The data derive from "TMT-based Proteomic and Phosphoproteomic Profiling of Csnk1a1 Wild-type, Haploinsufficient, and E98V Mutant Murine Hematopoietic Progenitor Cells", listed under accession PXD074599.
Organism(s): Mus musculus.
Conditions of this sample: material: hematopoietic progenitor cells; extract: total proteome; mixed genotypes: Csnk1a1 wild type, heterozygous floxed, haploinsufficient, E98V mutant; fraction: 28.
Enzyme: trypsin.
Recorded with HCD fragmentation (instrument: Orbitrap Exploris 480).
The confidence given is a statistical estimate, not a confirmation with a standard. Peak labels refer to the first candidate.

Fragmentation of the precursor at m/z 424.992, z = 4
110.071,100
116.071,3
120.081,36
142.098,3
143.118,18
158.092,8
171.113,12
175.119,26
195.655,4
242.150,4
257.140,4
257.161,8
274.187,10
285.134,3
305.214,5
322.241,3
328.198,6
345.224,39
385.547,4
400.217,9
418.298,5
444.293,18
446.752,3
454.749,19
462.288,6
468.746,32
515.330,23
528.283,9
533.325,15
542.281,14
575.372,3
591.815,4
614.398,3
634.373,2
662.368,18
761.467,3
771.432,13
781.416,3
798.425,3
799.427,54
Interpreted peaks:
110.071	H immonium
799.427	b4
345.224	y3
120.081	F immonium
468.746	b5²⁺
175.119	y1
515.330	y5
143.118	int VA-CO
444.293	y4
662.368	b3
533.325	b2
542.281	b6²⁺
771.432	a4
171.113	int VA
274.187	y2
400.217	b4²⁺
158.092	y1-NH3
257.161	y2-NH3
328.198	y3-NH3
418.298	b1
305.214	intact tag
242.150	int AVA
257.140	int HF-CO
591.815	b7²⁺
761.467	y7
285.134	int HF
781.416	b4-H2O
614.398	y6
634.373	a3
Assignment: [TMTpro]-IDEHHFVAVAVR
Probability: 99%
Elemental formula: C71[13C]7H122N20[15N]2O20; Explained intensity: 89%; Cleavages seen: 11 of 11; Stretches of unproven order: none